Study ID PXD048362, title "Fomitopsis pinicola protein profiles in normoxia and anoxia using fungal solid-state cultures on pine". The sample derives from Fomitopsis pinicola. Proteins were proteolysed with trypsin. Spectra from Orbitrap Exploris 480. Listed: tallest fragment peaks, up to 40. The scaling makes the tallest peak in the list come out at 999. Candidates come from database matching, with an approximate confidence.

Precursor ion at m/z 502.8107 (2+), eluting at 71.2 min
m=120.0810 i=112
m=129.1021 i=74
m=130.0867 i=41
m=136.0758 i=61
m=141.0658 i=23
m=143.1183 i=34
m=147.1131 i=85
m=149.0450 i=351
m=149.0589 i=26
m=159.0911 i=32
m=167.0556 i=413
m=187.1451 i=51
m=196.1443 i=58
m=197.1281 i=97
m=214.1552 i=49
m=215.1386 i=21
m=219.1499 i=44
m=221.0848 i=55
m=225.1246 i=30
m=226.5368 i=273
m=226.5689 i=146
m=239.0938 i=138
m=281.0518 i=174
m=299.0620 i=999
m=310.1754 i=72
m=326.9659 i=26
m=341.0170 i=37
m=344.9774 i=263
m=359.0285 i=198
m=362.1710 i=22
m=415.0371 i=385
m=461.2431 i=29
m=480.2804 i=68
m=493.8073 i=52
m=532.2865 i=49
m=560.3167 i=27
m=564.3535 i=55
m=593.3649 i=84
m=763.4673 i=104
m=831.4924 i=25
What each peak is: y1 at 147.1131, y2 at 310.1754, y4 at 480.2804, y5 at 593.3649, y7 at 763.4673, y1-H2O at 129.1021, y1-NH3 at 130.0867, b2-NH3 at 225.1246, b6-H2O at 564.3535, a2 at 214.1552, parent-H2O(2+) at 493.8073, imm. Y at 136.0758
Proposed sequence: QLGLLGLYK [fairly high, 90%]
Theoretical neutral mass: 1003.6066 Da
Intensity explained: 16%
Backbone bonds with an ion: 5 of 8
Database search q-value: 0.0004
Measured neutral mass: 1003.607 Da
Stretches of unproven order: Q1-L2, G3-L4, G6-L7